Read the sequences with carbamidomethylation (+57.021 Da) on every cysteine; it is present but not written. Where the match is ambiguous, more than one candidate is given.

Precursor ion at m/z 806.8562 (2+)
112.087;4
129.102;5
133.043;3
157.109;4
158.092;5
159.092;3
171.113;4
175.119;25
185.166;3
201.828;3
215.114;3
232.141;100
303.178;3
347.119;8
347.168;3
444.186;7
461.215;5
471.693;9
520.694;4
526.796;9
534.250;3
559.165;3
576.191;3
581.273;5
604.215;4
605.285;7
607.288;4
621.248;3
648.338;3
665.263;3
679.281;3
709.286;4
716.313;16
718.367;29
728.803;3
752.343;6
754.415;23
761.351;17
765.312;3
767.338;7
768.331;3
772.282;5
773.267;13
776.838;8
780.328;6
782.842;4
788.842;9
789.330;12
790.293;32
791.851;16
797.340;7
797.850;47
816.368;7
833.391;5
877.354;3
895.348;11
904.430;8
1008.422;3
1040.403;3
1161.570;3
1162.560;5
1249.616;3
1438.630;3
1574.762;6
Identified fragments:
175.119,y1 +R
303.178,y2 +Q
534.250,y4 +AC
605.285,y5 +A
718.367,y6 +L
833.391,y7 +D
904.430,y8 +A
665.263,y12++
171.113,b2 +VA
709.286,b7
780.328,b8 +A
895.348,b9 +D
1008.422,b10 +L
157.109,y1-H2O
158.092,y1-NH3
816.368,y7-NH3
520.694,y9-NH3++
797.850,parent-H2O++
112.087,immonium R-NH3
133.043,immonium C(cam)
Hits:
1. VAISGQDADLAACQR plus a calcium ion in place of two protons (+37.947 Da), site not determined	highly likely

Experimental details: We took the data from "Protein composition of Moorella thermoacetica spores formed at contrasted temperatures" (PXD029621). The material is from Moorella thermoacetica ATCC 39073. Recorded for this sample: strain: ATCC 39073; material: spores; treatment: sporulation at 55 °C; medium: meat liver agar; extract: total spore protein extract. The proteins underwent trypsin digestion. Spectra were acquired by HCD fragmentation; the instrument was Exactive Plus.